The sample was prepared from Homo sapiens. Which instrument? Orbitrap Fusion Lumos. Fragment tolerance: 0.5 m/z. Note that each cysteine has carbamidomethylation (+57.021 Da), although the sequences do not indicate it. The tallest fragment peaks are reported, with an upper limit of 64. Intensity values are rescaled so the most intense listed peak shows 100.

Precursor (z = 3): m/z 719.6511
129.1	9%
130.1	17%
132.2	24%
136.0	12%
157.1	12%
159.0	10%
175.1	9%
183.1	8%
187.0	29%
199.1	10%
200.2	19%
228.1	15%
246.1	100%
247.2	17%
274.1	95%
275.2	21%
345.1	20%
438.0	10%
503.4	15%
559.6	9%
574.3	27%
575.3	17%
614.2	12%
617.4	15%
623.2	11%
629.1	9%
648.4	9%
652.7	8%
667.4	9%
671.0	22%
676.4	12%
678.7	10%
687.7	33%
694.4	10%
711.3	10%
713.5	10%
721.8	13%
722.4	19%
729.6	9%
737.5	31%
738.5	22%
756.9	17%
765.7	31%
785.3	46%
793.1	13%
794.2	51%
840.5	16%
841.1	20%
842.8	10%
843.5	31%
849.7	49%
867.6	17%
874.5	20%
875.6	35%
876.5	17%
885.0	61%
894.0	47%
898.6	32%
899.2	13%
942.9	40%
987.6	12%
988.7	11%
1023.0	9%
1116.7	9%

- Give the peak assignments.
  175.1	y1 +R
503.4	y4 +SLQ
574.3	y5 +A
737.5	y6 +Y
874.5	y7 +H
438.0	y7²⁺
987.6	y8 +L
1116.7	y9 +E
842.8	y14²⁺
274.1	b2 +SW
345.1	b3 +A
157.1	y1-H2O
246.1	a2
136.0	imm(Y)
159.0	imm(W)

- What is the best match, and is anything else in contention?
  SWAQGSS(+79.97)EQELHYASLQR
Confidence: 85%
Other possibilities: SWAQGS(+79.97)SEQELHYASLQR (prob. 15%)
Same sequence; the site is what is uncertain.

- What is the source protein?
  Leukocyte-specific transcript 1 protein (LST1, O00453), residues 44 to 61.

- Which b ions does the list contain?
  b2 and b3.

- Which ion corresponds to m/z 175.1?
  For m/z 175.1, the assignment is y1: the last residue (R), charge 1+.